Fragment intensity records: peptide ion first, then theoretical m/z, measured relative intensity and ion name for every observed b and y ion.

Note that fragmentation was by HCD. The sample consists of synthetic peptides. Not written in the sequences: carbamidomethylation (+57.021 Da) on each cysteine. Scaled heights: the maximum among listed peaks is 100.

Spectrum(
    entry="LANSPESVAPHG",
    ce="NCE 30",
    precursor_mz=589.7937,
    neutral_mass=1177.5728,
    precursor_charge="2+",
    peakList={1065.496: (13, "y11"), 994.459: (23, "y10"), 880.416: (23, "y9"), 793.384: (100, "y8"), 696.331: (9, "y7"), 567.289: (17, "y6"), 480.257: (6, "y5"), 440.712: (12, "y9²⁺"), 397.196: (57, "y8²⁺"), 386.203: (23, "b4"), 381.188: (29, "y4"), 310.151: (51, "y3"), 299.171: (25, "b3"), 213.098: (14, "y2"), 185.128: (35, "b2")}
)

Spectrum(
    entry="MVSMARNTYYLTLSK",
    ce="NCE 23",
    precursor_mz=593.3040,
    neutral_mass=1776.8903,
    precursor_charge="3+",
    peakList={891.418: (1, "b8"), 823.932: (19, "y14²⁺"), 774.398: (100, "y13²⁺"), 730.882: (5, "y12²⁺"), 724.424: (6, "y6"), 665.362: (4, "y11²⁺"), 629.843: (1, "y10²⁺"), 561.361: (2, "y5"), 448.277: (2, "y4"), 446.212: (1, "b8²⁺"), 318.148: (2, "b3"), 234.145: (1, "y2"), 231.116: (18, "b2")}
)

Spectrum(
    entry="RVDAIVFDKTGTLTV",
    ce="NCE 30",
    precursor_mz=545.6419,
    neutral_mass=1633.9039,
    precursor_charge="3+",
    peakList={1080.594: (3, "y10"), 1044.584: (3, "b9"), 981.525: (20, "y9"), 916.489: (22, "b8"), 834.457: (17, "y8"), 801.462: (19, "b7"), 708.896: (4, "b13²⁺"), 654.393: (74, "b6"), 652.354: (7, "b12²⁺"), 601.830: (6, "b11²⁺"), 573.319: (5, "b10²⁺"), 555.325: (100, "b5"), 442.241: (31, "b4"), 371.204: (12, "b3"), 278.166: (4, "b5²⁺"), 219.134: (47, "y2"), 118.086: (44, "y1")}
)

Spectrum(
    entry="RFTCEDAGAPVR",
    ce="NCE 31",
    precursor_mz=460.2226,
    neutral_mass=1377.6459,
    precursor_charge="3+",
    peakList={1008.420: (1, "b9"), 937.383: (14, "b8"), 880.362: (3, "b7"), 814.405: (2, "y8"), 809.325: (50, "b6"), 694.298: (17, "b5"), 685.363: (17, "y7"), 570.336: (35, "y6"), 565.255: (35, "b4"), 499.299: (100, "y5"), 442.277: (16, "y4"), 440.685: (1, "b7²⁺"), 405.224: (26, "b3"), 405.166: (3, "b6²⁺"), 371.240: (73, "y3"), 347.652: (2, "b5²⁺"), 304.177: (13, "b2"), 283.131: (2, "b4²⁺"), 274.187: (7, "y2"), 221.642: (2, "y4²⁺"), 186.124: (21, "y3²⁺"), 175.119: (29, "y1")}
)

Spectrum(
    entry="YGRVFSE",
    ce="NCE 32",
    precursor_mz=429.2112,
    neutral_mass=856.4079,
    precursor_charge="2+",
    peakList={710.362: (28, "b6"), 694.352: (100, "y6"), 637.330: (9, "y5"), 623.330: (53, "b5"), 476.262: (32, "b4"), 382.161: (3, "y3"), 377.193: (55, "b3"), 355.685: (6, "b6²⁺"), 235.092: (59, "y2"), 221.092: (4, "b2"), 148.060: (87, "y1")}
)

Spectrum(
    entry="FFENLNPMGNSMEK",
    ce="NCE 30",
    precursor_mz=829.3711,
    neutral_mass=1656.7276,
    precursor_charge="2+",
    peakList={1363.598: (10, "y12"), 1234.555: (12, "y11"), 1120.513: (12, "y10"), 1007.428: (42, "y9"), 893.386: (100, "y8"), 796.333: (5, "y7"), 665.292: (18, "y6"), 651.314: (11, "b5"), 608.271: (4, "y5"), 538.230: (9, "b4"), 494.228: (7, "y4"), 424.187: (8, "b3"), 407.196: (2, "y3"), 295.144: (21, "b2"), 276.155: (4, "y2"), 147.113: (6, "y1")}
)

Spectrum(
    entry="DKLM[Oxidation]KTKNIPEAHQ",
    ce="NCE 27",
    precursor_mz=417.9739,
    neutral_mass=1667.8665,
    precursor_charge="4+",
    peakList={693.376: (6, "b12²⁺"), 581.268: (94, "y5"), 544.810: (41, "b9²⁺"), 519.272: (4, "y9²⁺"), 518.620: (2, "y13³⁺"), 508.273: (8, "b13³⁺"), 488.268: (37, "b8²⁺"), 484.215: (35, "y4"), 475.922: (10, "y12³⁺"), 438.908: (4, "b11³⁺"), 431.247: (10, "b7²⁺"), 395.894: (12, "b10³⁺"), 389.216: (6, "y10³⁺"), 363.543: (16, "b9³⁺"), 357.213: (6, "b3"), 355.172: (25, "y3"), 325.848: (4, "b8³⁺"), 291.138: (100, "y5²⁺"), 284.135: (16, "y2"), 244.129: (8, "b2"), 147.076: (18, "y1")}
)

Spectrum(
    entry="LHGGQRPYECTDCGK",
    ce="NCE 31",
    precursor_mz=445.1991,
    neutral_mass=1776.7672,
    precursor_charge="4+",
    peakList={1038.512: (2, "b9"), 740.270: (10, "y6"), 707.812: (1, "b12²⁺"), 650.299: (1, "b11²⁺"), 649.353: (3, "b6"), 599.775: (12, "b10²⁺"), 580.240: (56, "y5"), 519.759: (72, "b9²⁺"), 479.192: (82, "y4"), 455.238: (84, "b8²⁺"), 373.706: (12, "b7²⁺"), 370.639: (3, "y6²⁺"), 364.165: (82, "y3"), 346.842: (2, "b9³⁺"), 325.180: (17, "b6²⁺"), 308.172: (8, "b3"), 290.623: (3, "y5²⁺"), 251.150: (100, "b2"), 240.100: (3, "y4²⁺"), 204.134: (35, "y2"), 182.586: (1, "y3²⁺"), 147.113: (18, "y1")}
)